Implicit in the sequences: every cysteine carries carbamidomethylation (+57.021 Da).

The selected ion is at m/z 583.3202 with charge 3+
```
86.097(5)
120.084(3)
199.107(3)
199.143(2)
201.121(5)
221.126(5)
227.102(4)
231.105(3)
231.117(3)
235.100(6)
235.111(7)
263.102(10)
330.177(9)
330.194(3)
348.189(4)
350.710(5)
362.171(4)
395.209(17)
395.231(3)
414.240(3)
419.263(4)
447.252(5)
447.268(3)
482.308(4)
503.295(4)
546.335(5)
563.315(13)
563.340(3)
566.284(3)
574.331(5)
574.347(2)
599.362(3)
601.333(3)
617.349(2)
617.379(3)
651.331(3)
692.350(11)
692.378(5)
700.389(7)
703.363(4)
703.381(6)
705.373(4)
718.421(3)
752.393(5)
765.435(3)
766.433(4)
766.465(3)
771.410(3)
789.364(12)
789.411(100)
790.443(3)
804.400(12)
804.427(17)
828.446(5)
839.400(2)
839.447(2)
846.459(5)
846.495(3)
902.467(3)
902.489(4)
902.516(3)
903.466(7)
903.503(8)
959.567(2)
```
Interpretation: FTVVVATQLPESTSLR (0.99)
Mods: none
Formula: C78H130N20O25
Calculated mass: 1746.9516 Da
Precursor error: -7.3 ppm
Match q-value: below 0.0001
Taxon: Homo sapiens
Observed mass: 1746.939 Da
Fragment annotation:
m/z 86.097: imm(L/I)
m/z 120.084: imm(F)
m/z 199.107: PE-28 internal
m/z 199.143: VV internal
m/z 221.126: a2
m/z 227.102: PE internal
m/z 231.117: b2-18
m/z 330.177: b3-18
m/z 348.189: b3
m/z 395.209: y7^2+
m/z 419.263: a4
m/z 447.252: b4
m/z 546.335: b5
m/z 563.315: y5
m/z 599.362: b6-18
m/z 692.350: y6
m/z 692.378: y13-17^2+
m/z 700.389: b7-18
m/z 718.421: b7
m/z 771.410: y7-18
m/z 789.411: y7
m/z 828.446: b8-18
m/z 846.459: b8
m/z 902.489: y8
m/z 959.567: b9

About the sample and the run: Sample from Homo sapiens. Enzymatic digestion was performed using trypsin. Spectra were acquired on TripleTOF 5600.